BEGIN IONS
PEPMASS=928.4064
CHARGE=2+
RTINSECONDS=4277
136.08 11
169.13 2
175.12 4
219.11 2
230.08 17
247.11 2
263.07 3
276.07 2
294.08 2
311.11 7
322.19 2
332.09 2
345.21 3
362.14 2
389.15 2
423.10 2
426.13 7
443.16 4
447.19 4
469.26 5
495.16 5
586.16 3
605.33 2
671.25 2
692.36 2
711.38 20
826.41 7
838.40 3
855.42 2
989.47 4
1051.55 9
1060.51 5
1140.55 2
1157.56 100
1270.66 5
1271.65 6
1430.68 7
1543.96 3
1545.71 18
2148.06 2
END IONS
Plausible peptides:
1. YM[+15.9949]DC[+57.0215]LPAYDLEFFR	firm
Modified residues: oxidation on M2 and carbamidomethylation on C4; Chemical formula: C85H118N18O25S2; Calculated mass: 1854.7957 Da; Precursor error: +1.4 ppm; Matched intensity: 77%; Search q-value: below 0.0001; Precursor neutral mass: 1854.798 Da; Residues the ladder does not order: Y1-M2, L10-E11
Fragment annotation: 1157.56 [y9] | 711.38 [y5] | 1545.71 [y12] | 136.08 [imm. Y] | 426.13 [b3] | 1430.68 [y11] | 311.11 [b2] | 826.41 [y6] | 1060.51 [y8] | 1270.66 [y10] | 469.26 [y3] | 989.47 [y7] | 447.19 [int(PAYD)] | 175.12 [y1] | 263.07 [int(M[+15.9949]D)] | 586.16 [b4] | 1140.55 [y9-NH3] | 247.11 [b2-CH4SO] | 389.15 [int(DC[+57.0215]L)] | 423.10 [int(M[+15.9949]DC[+57.0215])] | 362.14 [b3-CH4SO] | 322.19 [y2] | 276.07 [int(DC[+57.0215])]

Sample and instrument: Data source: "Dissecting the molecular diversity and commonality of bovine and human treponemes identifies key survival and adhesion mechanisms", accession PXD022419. Recorded for this sample: organism: Treponema phagedenis; material: cell pellet. The peptides come from proteins digested with trypsin. Data were collected on Q Exactive.